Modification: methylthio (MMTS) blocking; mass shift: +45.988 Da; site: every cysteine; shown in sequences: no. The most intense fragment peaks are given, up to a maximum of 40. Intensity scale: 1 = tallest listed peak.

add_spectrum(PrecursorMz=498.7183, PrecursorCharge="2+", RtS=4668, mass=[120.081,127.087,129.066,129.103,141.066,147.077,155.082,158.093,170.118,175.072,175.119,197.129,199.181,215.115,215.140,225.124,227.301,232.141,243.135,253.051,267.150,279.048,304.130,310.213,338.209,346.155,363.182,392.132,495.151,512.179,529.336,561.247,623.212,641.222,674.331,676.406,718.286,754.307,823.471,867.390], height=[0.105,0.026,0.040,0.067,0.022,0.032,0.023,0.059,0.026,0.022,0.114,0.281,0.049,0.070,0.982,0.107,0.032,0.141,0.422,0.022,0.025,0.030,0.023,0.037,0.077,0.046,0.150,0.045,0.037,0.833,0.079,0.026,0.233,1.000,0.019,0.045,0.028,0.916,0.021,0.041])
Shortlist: {"ELLECMGR": "99%"}
Molecular formula: C39H69N11O13S3
Error: -1.8 ppm
Bonds covered: 7 of 7
Peaks accounted for: 158.09 (y1-NH3), 175.12 (y1), 215.12 (y2-NH3), 215.14 (a2), 225.12 (b2-H2O), 232.14 (y2), 243.14 (b2), 279.05 (EC internal), 338.21 (b3-H2O), 346.16 (y3-NH3), 363.18 (y3), 392.13 (LEC internal), 495.15 (y4-NH3), 512.18 (y4), 623.21 (y5-H2O), 641.22 (y5), 754.31 (y6), 867.39 (y7)

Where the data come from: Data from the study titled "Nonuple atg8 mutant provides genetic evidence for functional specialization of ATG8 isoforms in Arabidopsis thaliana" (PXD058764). organism=Arabidopsis thaliana. Conditions of this sample: strain: Col-0; material: seedlings, 7-day-old; extract: streptavidin pull-down of biotinylated proteins, on-bead trypsin digest. Peptides were produced with trypsin as the protease. Which instrument and fragmentation? Orbitrap Exploris 480 and HCD.